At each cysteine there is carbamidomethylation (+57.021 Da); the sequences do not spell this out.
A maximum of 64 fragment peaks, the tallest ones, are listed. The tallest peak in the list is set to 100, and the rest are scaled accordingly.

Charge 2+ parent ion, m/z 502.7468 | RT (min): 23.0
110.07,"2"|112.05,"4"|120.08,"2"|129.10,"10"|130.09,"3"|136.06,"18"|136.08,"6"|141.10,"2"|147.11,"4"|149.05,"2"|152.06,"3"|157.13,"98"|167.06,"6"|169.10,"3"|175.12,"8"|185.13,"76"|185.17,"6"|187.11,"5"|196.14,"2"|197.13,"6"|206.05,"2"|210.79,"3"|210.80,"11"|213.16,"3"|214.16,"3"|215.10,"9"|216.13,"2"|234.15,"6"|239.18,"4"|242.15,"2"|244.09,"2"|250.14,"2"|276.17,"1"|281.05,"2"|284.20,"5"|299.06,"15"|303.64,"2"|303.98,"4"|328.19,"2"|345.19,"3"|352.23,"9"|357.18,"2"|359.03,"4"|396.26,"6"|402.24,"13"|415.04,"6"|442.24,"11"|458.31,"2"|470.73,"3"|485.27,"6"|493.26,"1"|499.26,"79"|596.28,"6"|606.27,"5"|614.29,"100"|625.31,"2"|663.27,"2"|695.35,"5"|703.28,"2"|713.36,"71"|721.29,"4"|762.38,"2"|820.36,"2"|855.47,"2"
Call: ALVDGP[Oxidation]CTR (prob. 55%)
Observed mass: 1003.479 Da
Fragment assignments: a2 (157.13) | b2 (185.13) | y1 (175.12) | b3 (284.20) | y5 (606.27) | y6 (721.29) | y6-H2O (703.28) | y7 (820.36) | LVD internal (328.19) | y5²⁺ (303.64) | y2 (276.17)

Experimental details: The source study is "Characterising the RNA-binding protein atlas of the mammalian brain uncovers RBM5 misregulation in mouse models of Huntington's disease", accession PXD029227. The sample was sourced from Mus musculus. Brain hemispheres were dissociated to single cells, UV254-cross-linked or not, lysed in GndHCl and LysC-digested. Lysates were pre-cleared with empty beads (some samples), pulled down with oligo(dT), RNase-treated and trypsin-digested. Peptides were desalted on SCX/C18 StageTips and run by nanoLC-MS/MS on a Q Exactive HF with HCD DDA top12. Sample conditions: material: brain hemisphere dissociated cells; genotype: wild type (R6/2 littermate); treatment: UV cross-linked (254 nm); extract: oligo(dT) pull-down of RNA-bound peptides; method: Q Exactive HF, C18 nanoLC, DDA. Proteolytic enzyme: trypsin. The technique used to fragment the peptides was HCD.